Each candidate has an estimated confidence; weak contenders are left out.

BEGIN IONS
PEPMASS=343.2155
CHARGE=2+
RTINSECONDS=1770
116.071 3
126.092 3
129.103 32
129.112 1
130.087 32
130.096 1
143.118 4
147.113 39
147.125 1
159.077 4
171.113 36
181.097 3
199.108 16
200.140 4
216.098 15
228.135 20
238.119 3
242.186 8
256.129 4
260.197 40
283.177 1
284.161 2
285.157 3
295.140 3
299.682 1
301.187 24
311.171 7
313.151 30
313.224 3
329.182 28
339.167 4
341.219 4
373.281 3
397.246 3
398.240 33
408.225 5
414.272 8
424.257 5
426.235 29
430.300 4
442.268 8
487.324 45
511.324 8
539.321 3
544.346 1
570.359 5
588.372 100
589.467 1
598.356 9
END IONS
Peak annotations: {"147.11": "y1", "260.20": "y2", "373.28": "y3", "430.30": "y4", "487.32": "y5", "588.37": "y6", "199.11": "b2", "256.13": "b3", "313.15": "b4", "426.24": "b5", "539.32": "b6", "129.10": "y1-H2O", "130.09": "y1-NH3", "242.19": "y2-H2O", "570.36": "y6-H2O", "181.10": "b2-H2O", "238.12": "b3-H2O", "295.14": "b4-H2O", "408.23": "b5-H2O", "171.11": "a2", "228.14": "a3", "285.16": "a4", "398.24": "a5", "511.32": "a6", "159.08": "internal-TG", "216.10": "internal-TGG", "329.18": "internal-TGGI", "341.22": "internal-GGIL"}
Putative peptide: PTGGILK
Match probability: 0.99
Elemental formula: C31H56N8O9 | Calculated mass: 684.4170 Da | Precursor error: -0.8 ppm | Share of listed intensity explained: 86% | Species: Homo sapiens | Order not fixed by the main ion series: none

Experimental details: Organism(s): Homo sapiens. Peptides were generated by digestion with trypsin. For these spectra the fragmentation method was HCD.